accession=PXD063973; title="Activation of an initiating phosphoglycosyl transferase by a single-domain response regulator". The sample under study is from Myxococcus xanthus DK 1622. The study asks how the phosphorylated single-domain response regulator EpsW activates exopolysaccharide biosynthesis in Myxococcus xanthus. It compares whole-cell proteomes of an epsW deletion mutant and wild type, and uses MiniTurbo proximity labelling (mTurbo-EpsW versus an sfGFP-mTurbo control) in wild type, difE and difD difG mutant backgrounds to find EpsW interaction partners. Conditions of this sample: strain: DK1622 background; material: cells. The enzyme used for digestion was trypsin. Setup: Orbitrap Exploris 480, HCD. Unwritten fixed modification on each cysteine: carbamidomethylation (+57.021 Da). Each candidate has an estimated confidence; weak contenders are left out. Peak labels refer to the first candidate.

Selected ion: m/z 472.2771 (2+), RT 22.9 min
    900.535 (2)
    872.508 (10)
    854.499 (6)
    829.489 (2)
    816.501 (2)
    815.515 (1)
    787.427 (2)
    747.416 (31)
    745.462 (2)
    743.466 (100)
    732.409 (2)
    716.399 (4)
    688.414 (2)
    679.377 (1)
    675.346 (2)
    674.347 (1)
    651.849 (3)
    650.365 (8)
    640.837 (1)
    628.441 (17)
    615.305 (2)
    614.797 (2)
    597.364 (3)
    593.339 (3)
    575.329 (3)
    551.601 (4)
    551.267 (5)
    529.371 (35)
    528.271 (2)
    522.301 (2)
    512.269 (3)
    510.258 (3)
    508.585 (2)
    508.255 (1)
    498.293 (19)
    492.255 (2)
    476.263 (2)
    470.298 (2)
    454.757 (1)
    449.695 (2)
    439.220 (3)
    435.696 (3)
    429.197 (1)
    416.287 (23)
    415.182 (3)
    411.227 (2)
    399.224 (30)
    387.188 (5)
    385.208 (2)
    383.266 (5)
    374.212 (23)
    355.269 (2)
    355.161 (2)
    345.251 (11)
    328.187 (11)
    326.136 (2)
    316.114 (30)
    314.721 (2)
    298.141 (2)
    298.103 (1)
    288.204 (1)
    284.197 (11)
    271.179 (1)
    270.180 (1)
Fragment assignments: 345.25: y3+ | 416.29: y4+ | 529.37: y5+ | 628.44: y6+ | 314.72: y6++ | 743.47: y7+ | 872.51: y8+ | 316.11: b3+ | 415.18: b4+ | 528.27: b5+ | 854.50: y8-H2O+ | 298.10: b3-H2O+ | 510.26: b5-H2O+ | 387.19: a4+ | 270.18: int(AVV) | 284.20: int(VLA) | 328.19: int(DVL) | 383.27: int(VLAV) | 399.22: int(DVLA)
Peptide call: AEDVLAVVK (confident)
Theoretical neutral mass: 942.5386 Da
Matched intensity: 64%
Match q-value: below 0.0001
From protein: Fibril biogenesis regulator DifD (difD, Q1CXR3)
Location: 108-116
Observed mass: 942.540 Da
Order taken from the database: V7-K9